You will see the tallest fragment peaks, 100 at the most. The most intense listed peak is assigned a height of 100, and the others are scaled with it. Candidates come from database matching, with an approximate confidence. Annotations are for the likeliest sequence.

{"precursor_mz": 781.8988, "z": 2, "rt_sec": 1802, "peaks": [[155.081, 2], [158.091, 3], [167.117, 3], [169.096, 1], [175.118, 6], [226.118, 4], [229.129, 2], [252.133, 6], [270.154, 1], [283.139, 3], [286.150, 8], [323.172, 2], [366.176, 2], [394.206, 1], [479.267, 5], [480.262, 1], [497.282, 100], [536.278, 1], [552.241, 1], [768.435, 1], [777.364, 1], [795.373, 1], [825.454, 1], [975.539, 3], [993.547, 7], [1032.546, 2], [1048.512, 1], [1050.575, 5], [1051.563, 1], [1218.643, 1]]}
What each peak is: y11^2 (497.282); y3-NH3 (286.150); y11 (993.547); y1 (175.118); y12 (1050.575); internal-GPA (226.118); y1-NH3 (158.091); internal-GPAG (283.139); internal-GP (155.081); y2-NH3 (229.129); internal-PAGP (323.172); b7-H2O (552.241); internal-PAGPA (394.206); internal-PA (169.096); y9 (825.454); y14 (1218.643); y8 (768.435); b10 (795.373); b10-H2O (777.364); b13 (1048.512)
Peptide call: GETGPAGPAGPVGP(+15.99)VGAR
P(correct): 30%
Competing matches: GETGPAGPAGP(+15.99)VGPVGAR - 10%

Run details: Organism of origin: Homo sapiens. Conditions of this sample: material: skin, inner arm (sun-protected); extract: insoluble ECM fraction (CNBr digest). Protease used: trypsin. Spectra were recorded on LTQ Orbitrap Velos using HCD fragmentation.